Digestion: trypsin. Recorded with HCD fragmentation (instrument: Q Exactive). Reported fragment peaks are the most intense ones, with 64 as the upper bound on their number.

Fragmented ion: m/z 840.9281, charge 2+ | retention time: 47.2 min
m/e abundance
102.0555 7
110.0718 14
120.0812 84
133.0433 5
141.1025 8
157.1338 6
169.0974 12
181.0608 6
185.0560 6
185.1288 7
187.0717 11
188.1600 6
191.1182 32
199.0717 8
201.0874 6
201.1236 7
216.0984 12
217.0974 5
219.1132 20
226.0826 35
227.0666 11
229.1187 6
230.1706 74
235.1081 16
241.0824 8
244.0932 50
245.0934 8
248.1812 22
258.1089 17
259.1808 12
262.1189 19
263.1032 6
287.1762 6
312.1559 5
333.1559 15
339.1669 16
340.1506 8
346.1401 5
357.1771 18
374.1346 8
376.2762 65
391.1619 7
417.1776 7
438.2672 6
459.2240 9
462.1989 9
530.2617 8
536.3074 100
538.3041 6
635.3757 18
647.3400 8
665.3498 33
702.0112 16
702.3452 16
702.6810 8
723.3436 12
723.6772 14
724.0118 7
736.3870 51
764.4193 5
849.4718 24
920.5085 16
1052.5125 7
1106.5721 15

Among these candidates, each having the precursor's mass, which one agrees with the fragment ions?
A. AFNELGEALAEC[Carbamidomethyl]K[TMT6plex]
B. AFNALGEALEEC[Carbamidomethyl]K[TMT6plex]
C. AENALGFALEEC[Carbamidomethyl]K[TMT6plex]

Chosen: A (AFNELGEALAEC[Carbamidomethyl]K[TMT6plex]). Matches (b and y ions) = 10 for A, 5 for B and 4 for C.

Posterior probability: 0.99
Peak identities: 102.06: immonium E | 120.08: immonium F | 133.04: immonium C(cam) | 157.13: AL-CO internal | 185.13: AL internal | 187.07: GE internal | 191.12: a2 | 201.09: EA internal | 216.10: NE-CO internal | 219.11: b2 | 226.08: NE-H2O internal | 230.17: whole tag | 244.09: NE internal | 258.11: GEA internal | 262.12: FN internal | 333.16: b3 | 339.17: NEL-H2O internal | 357.18: NEL internal | 376.28: y1 | 391.16: FNE internal | 462.20: b4 | 536.31: y2 | 647.34: y3-H2O | 665.35: y3 | 736.39: y4 | 849.47: y5 | 920.51: y6 | 1106.57: y8